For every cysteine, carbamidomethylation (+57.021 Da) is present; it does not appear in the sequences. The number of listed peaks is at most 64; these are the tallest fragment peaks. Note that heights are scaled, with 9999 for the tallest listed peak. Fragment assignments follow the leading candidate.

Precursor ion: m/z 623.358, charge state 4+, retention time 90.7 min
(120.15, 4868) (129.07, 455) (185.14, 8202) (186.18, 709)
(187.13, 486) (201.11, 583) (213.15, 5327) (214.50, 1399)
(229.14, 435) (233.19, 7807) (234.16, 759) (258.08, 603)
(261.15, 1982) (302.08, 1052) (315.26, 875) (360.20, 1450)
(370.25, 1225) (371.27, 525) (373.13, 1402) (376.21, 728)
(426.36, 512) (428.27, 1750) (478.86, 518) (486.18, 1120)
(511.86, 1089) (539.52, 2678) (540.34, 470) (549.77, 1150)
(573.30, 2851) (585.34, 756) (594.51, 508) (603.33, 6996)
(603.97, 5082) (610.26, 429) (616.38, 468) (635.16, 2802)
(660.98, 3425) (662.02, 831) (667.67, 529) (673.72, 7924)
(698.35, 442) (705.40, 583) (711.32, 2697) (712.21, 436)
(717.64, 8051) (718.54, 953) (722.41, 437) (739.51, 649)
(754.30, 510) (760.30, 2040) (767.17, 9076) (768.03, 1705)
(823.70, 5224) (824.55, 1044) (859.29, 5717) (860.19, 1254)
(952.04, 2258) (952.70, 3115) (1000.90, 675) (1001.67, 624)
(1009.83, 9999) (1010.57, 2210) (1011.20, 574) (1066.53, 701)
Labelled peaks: 120.15 imm(F), 185.14 a2, 213.15 b2, 360.20 b3, 370.25 y6 2+, 428.27 y3, 511.86 y14 3+, 539.52 y10 2+, 549.77 y15 3+, 573.30 y16 3+, 594.51 y11-H2O 2+, 603.33 y11 2+, 660.98 y12 2+, 673.72 y19 3+, 698.35 b13-H2O 2+, 711.32 y20 3+, 717.64 y13 2+, 722.41 y6-NH3, 739.51 y6, 760.30 y21 3+, 767.17 y14 2+, 823.70 y15 2+, 859.29 y16 2+, 952.04 y18 2+, 1009.83 y19 2+
Top candidate: VLFIDGEALVIDKPAGLPVDRPR [99%]
Bonds covered: 13 of 22
Order taken from the database: V1-L2, G6-E7, P14-L17, P18-D20, R21-R23

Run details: Organisms in this study: Rhizobium sp. Leaf68 and Sphingomonas sp. Leaf257. Protease: trypsin. These are HCD spectra acquired on Orbitrap Fusion. Fragment masses are of low resolution, good to about 0.5 m/z.